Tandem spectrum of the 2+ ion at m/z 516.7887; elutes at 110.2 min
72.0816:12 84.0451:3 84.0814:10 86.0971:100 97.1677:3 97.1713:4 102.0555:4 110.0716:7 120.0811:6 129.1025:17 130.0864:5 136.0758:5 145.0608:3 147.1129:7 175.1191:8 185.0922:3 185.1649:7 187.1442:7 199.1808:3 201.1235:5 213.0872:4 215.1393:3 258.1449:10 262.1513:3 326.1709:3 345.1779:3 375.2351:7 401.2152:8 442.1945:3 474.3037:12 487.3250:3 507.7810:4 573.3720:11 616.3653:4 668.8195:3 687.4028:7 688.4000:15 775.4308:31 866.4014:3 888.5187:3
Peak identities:
  175.1191 y1
  262.1513 y2
  375.2351 y3
  474.3037 y4
  573.3720 y5
  688.4000 y6
  775.4308 y7
  888.5187 y8
  145.0608 b2
  258.1449 b3
  345.1779 b4
  442.1945 b5-H2O
  507.7810 prec-H2O 2+
  201.1235 internal LS
  72.0816 imm(V)
  86.0971 imm(L/I)
Candidates: {"SGLSDVVLSR": "near certain, 99%"}
Mods: none; Elemental formula: C43H77N13O16; Cleavages seen: 8 of 9; From protein: Epidermal growth factor receptor pathway substrate clone 15, isoform A (Eps-15, Q9W111); Residues: 43-52; Precursor neutral mass: 1031.563 Da

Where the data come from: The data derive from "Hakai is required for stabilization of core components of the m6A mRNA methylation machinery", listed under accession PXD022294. Sample origin: Drosophila melanogaster. The protease here was trypsin. Mass spectrometer Q Exactive Plus, fragmentation HCD.